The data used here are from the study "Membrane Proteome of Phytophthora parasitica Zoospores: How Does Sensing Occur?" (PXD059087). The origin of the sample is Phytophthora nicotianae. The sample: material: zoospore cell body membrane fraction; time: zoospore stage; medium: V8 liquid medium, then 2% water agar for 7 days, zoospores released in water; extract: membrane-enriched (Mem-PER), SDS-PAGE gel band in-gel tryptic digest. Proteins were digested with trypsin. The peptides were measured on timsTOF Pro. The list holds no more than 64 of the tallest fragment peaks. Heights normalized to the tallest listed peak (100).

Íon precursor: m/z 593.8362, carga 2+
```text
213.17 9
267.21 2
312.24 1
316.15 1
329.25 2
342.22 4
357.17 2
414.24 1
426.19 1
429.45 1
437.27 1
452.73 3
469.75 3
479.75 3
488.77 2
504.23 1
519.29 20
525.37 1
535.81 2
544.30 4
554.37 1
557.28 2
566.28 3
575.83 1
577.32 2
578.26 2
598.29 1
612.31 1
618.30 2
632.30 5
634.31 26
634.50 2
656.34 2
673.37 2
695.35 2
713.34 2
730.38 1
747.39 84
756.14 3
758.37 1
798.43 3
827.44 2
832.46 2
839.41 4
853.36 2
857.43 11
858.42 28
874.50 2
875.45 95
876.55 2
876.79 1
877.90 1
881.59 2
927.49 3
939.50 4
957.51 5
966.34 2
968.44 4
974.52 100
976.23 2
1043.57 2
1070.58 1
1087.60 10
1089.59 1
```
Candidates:
- VLVQLDSSTPK - 99%
Elemental formula: C52H91N13O18
Theoretical neutral mass: 1185.6605 Da
Backbone bonds with an ion: 5 of 10
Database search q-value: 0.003
Measured neutral mass: 1185.658 Da
Order not shown by the fragments: D6-K11
Annotated peaks:
m/z 316.15: internal LDS
m/z 357.17: internal QLD
m/z 544.30: y10^2
m/z 634.31: y6
m/z 747.39: y7
m/z 857.43: y8-H2O
m/z 858.42: y8-NH3
m/z 875.45: y8
m/z 974.52: y9
m/z 1070.58: y10-NH3
m/z 1087.60: y10